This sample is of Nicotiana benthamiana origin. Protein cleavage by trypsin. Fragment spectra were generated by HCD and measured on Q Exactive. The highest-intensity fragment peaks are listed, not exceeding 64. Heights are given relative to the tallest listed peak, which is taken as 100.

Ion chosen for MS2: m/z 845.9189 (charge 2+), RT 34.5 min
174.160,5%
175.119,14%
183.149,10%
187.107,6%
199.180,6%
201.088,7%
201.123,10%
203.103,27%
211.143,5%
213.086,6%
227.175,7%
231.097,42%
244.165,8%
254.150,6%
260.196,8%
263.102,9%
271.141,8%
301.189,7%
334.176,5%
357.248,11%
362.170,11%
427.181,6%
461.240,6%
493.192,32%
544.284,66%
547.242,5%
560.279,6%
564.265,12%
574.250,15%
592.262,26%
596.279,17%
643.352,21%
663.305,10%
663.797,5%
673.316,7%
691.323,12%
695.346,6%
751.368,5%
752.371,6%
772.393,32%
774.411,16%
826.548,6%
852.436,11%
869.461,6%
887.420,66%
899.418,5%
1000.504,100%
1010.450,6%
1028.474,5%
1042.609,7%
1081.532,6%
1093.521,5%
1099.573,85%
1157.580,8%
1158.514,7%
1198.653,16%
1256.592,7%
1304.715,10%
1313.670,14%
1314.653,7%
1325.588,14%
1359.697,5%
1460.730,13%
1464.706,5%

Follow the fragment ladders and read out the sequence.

For the precursor at m/z 845.9189 in charge state 2+, the neutral mass is 1689.823 Da.

y series | from C-terminus | start H2O + H+ (19.018):
y1 175.119: +156.101 = R
y? 544.284: +369.165 = a gap (residues unknown)
y? 643.352: +99.068 = V
y? 772.393: +129.041 = E
y? 887.420: +115.027 = D
y? 1000.504: +113.084 = L/I
y? 1099.573: +99.069 = V
y? 1313.670: +214.097 = a gap that fits D + V (order open)
y? 1460.730: +147.060 = F
Beyond the last y ion, up to the whole peptide (MH+): 230.10 = a gap that fits E + T, or M + V (order open)

In the b series, reading runs from the N-terminus and begins at a proton (1.007):
b2 231.097: +230.090 = a gap that fits E + T, or M + V (order open)
b4 493.192: +262.095 = a gap that fits D + F, or M + M (order open)
b5 592.262: +99.070 = V
b6 691.323: +99.061 = V

The complement of y 1313.670 lies 115.02 from b 493.192: D

That gives <gap 230.090>FDVVLDEV<gap 369.165>R; these steps do not settle the rest. Mass does not tell L from I, so L stands for either.

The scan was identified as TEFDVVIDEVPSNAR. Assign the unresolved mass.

230.090 = TE (calculated 230.090)
369.165 = PSNA (calculated 369.165)
The whole peptide comes to 1689.821 Da, against 1689.823 measured.

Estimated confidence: 0.99
Ion assignments: [(175.119, "y_1"), (203.103, "a_2"), (213.086, "b_2-H2O"), (231.097, "b_2"), (263.102, "internal-FD"), (362.170, "internal-FDV"), (461.240, "internal-FDVV"), (493.192, "b_4"), (544.284, "y_5"), (564.265, "a_5"), (574.250, "b_5-H2O"), (592.262, "b_5"), (643.352, "y_6"), (673.316, "b_6-H2O"), (691.323, "b_6"), (772.393, "y_7"), (887.420, "y_8"), (1000.504, "y_9"), (1099.573, "y_10"), (1313.670, "y_12"), (1460.730, "y_13")]